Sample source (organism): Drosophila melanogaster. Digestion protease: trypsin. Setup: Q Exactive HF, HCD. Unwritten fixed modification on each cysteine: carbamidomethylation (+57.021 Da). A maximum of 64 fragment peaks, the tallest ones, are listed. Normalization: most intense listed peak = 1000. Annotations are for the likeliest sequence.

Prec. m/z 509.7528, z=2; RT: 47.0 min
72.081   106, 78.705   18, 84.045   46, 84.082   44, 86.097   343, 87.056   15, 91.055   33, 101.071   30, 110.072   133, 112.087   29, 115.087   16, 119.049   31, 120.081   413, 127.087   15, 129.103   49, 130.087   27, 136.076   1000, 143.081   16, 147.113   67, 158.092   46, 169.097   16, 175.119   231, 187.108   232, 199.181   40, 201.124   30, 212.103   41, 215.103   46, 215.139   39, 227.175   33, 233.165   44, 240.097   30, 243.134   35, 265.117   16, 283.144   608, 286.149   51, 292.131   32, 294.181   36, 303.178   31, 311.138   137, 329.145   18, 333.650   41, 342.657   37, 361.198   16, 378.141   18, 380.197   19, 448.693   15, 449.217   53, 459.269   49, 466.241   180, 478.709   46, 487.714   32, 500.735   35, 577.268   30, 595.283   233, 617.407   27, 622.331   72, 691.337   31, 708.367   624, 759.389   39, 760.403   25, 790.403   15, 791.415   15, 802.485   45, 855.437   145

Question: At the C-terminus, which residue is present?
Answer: Arginine (R)

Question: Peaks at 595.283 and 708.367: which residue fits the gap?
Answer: The gap amounts to 113.084; the matching residue is leucine or isoleucine (L/I) at residue mass 113.084.

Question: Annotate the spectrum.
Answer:
175.119  y(1) +R
303.178  y(2) +Q
466.241  y(3) +Y
595.283  y(4) +E
708.367  y(5) +L
855.437  y(6) +F
311.138  b(2) +YF
158.092  y(1)-NH3
286.149  y(2)-NH3
449.217  y(3)-NH3
577.268  y(4)-H2O
691.337  y(5)-NH3
283.144  a(2)
215.139  int LE-CO
243.134  int LE
292.131  int YQ
84.045  imm. E-H2O
86.097  imm. L/I
101.071  imm. Q
112.087  imm. R-NH3
120.081  imm. F
136.076  imm. Y

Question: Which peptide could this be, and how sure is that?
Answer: YFLEYQR
Reliability: very high, 99%

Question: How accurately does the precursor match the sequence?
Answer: The error is -0.9 ppm, given a calculated m/z of 509.7533.

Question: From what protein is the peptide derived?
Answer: Uncharacterized protein, isoform L (Dmel\CG1674, H9XVM9), residues 630 to 636 (shared; other genes: 1).

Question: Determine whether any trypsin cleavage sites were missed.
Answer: None present.

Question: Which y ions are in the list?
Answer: y1, y2, y3, y4, y5 and y6.